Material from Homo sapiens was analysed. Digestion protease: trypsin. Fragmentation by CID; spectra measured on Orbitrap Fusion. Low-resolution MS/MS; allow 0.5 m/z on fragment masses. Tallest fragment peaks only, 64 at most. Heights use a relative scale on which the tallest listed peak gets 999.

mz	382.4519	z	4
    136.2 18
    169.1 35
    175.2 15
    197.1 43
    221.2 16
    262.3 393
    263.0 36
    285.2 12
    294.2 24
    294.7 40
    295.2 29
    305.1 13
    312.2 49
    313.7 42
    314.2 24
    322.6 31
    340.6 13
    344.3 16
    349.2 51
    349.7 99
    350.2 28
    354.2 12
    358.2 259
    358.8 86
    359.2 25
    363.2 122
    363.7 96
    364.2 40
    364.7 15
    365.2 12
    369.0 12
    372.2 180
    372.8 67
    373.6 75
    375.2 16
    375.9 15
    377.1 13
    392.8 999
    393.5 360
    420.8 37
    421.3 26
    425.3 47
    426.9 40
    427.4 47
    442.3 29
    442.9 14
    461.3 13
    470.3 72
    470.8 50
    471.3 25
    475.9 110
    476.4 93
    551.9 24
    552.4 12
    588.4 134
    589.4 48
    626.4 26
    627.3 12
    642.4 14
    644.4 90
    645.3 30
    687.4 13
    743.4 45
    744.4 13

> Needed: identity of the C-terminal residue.
Residue: arginine (R).

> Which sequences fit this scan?
TFHNSGVPVYLHR 99%

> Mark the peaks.
y6(2+) at 392.8; y6(3+) at 262.3; a3 at 358.2; b7(2+) at 372.2; y4 at 588.4; b7-H2O(2+) at 363.2; y12(3+) at 475.9; b6 at 644.4; y2 at 312.2; y4 13C at 589.4; y3 at 425.3; b7 at 743.4; b8(2+) at 420.8; b6 13C at 645.3; y7(2+) at 442.3; b10(2+) at 551.9; b7 13C at 744.4